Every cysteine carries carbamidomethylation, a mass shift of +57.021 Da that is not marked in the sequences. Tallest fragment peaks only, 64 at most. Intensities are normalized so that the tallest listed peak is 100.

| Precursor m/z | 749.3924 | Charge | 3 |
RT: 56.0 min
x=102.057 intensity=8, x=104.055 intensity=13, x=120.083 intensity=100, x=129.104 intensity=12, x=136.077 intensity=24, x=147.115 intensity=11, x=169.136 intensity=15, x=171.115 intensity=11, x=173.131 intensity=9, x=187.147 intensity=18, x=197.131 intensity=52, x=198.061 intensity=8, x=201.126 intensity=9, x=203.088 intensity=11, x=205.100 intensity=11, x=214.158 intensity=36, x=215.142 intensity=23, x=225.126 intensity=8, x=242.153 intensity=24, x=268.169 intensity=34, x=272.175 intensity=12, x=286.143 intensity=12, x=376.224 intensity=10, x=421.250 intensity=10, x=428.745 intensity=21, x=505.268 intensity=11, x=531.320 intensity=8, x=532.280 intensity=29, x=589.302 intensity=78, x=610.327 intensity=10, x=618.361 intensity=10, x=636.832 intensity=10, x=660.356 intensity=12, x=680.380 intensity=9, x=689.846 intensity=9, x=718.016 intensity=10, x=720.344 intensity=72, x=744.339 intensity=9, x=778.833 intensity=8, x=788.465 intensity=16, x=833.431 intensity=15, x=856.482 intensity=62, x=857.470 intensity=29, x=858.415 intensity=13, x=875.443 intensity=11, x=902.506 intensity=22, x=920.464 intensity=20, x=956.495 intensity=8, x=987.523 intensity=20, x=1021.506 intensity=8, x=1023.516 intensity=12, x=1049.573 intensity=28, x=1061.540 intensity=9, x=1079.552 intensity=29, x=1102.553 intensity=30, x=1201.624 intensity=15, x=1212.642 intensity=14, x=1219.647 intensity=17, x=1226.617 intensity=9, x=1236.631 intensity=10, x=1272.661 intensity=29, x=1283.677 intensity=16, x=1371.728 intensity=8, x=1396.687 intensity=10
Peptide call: QLFGSDNLVAVDMPVEMKPR
Probability: 90%
Alternative assignments: n/a
Molecular formula: C98H160N26O30S2
Matched intensity: 39%
Backbone bonds with an ion: 10 of 19
Protein match: DNA translocase FtsK (RAK27_14605, A0AAW9JSU8)
Species: Carnobacterium maltaromaticum
Measured neutral mass: 2245.155 Da
Residues whose order the peaks leave open: Q1-L2, F3-L8, P14-V15, M17-K18, P19-R20
What each peak is: {"y2": 272.175, "y4": 531.320, "y5": 660.356, "y7": 856.482, "y7²⁺": 428.745, "y8": 987.523, "y9": 1102.553, "y10": 1201.624, "y11": 1272.661, "y11²⁺": 636.832, "y12": 1371.728, "b2": 242.153, "b8": 875.443, "y17-H2O²⁺": 920.464, "b2-NH3": 225.126, "b7-H2O": 744.339, "b8-NH3": 858.415, "b9-H2O": 956.495, "a2": 214.158, "internal AVD": 286.143, "imm. E": 102.057, "imm. M": 104.055, "imm. F": 120.083}
Further peaks fit a co-eluting peptide: LTAYFNGLLEGATK/2 at m/z 749.41, with y1 147.115, b2 215.142, y4 376.224, y5 505.268, y8 788.465, y9 902.506, y10 1049.573, y11 1212.642, y12 1283.677

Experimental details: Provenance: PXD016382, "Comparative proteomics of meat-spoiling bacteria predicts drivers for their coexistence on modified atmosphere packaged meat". Conditions of this sample: material: bacterial cells; medium: meat simulation medium; time: exponential growth phase. Digestion of the proteins employed trypsin. Spectra from Q Exactive HF-X, fragmentation method HCD.